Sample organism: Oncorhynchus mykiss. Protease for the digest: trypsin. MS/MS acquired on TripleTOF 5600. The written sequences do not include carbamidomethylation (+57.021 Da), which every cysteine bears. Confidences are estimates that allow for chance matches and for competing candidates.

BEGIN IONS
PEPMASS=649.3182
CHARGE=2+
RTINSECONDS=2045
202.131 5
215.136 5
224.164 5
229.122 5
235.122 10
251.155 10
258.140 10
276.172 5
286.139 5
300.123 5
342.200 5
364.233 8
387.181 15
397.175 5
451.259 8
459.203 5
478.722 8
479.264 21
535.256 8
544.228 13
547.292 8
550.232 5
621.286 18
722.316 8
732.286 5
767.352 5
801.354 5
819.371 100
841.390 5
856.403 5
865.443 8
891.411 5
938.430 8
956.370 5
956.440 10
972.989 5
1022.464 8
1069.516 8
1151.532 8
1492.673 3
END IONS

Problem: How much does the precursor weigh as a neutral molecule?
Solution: That works out to 1296.622 Da: (m/z − 1.00728) × 2.

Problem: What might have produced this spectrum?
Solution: DLLHPTSEEEK
Probability correct: 0.99

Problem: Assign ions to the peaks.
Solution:
mz,ion
229.122,b2
258.140,y2-H2O
286.139,int. PTS
342.200,b3
364.233,int. LLH
387.181,y3-H2O
478.722,y8²⁺
479.264,b4
535.256,y9²⁺
544.228,int. PTSEE
722.316,y6
801.354,y7-H2O
819.371,y7
938.430,y8-H2O
956.440,y8
1022.464,b9
1069.516,y9
1151.532,b10

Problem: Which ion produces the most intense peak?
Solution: It is y7 at m/z 819.371: the last 7 residues (PTSEEEK), charge 1+.

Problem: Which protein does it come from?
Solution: 40S ribosomal protein S27 (LOC110520880, A0A060YN61), residues 41 to 51; number of other genes with the same peptide: 2.

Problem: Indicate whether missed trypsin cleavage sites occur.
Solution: No missed sites.

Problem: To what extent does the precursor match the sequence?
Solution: Against the calculated m/z of 649.3172, the error is +1.6 ppm.